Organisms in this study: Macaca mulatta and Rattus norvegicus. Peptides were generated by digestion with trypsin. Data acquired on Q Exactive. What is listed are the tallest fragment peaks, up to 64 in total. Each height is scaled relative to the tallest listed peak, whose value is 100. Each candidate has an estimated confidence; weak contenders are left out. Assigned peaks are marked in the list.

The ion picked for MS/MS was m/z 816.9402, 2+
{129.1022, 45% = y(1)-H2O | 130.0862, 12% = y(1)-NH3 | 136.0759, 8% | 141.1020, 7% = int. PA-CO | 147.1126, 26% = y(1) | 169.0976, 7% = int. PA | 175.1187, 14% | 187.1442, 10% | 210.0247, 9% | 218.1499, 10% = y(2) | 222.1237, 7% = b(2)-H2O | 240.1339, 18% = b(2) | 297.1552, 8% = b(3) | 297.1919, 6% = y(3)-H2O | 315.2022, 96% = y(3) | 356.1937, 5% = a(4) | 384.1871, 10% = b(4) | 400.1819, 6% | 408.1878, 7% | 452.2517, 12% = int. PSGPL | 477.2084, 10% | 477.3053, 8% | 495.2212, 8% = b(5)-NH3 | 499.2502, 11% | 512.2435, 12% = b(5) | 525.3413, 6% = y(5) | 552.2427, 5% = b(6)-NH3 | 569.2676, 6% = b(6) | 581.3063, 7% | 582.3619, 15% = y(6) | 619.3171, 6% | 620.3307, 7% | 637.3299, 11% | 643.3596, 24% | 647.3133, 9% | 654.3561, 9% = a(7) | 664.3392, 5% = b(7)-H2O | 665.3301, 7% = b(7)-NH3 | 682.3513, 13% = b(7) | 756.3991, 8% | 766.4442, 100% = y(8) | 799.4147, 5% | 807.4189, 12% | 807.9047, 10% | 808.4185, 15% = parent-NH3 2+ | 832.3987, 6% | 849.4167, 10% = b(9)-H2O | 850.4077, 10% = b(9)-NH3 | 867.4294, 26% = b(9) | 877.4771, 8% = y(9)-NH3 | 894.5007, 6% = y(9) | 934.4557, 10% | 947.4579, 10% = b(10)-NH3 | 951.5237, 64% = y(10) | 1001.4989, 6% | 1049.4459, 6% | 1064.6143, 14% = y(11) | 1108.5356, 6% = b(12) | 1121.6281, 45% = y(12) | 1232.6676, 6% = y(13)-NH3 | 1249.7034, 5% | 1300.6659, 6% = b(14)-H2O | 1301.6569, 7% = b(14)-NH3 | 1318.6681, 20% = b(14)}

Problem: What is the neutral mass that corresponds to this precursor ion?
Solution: The calculation (m/z − 1.00728) × 2 returns 1631.866 Da.

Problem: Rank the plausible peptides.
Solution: [-17.0265]-QKGSQGLGQPSGPLPAK
Posterior probability: 99%
Other contenders: none in contention